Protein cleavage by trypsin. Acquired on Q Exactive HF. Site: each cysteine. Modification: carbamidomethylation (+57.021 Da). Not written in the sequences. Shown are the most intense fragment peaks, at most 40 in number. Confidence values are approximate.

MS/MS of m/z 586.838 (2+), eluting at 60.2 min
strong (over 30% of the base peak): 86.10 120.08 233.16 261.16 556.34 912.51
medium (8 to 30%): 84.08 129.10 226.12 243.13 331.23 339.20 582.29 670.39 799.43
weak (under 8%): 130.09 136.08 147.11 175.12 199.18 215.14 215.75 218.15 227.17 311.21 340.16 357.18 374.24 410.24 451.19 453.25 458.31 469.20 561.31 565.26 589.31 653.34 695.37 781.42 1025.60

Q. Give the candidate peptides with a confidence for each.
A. FLLENPQIAK
Certainty: very strong

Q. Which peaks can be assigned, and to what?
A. imm(F) = 120.08; a2+ = 233.16; imm(L/I) = 86.10; y8+ = 912.51; b2+ = 261.16; y5+ = 556.34; y7+ = 799.43; y6+ = 670.39; int PQ = 226.12; y1-H2O+ = 129.10; int PQI = 339.20; int LE = 243.13; imm(K-NH3) = 84.08; y3+ = 331.23; int NPQ = 340.16; y2+ = 218.15; int LE-CO = 215.14; y1+ = 147.11; int LL-CO = 199.18; int LEN = 357.18; int PQIA = 410.24; y9+ = 1025.60; y7-H2O+ = 781.42; int ENPQ = 469.20; int NPQI = 453.25; y1-NH3+ = 130.09; b3+ = 374.24; int LL = 227.17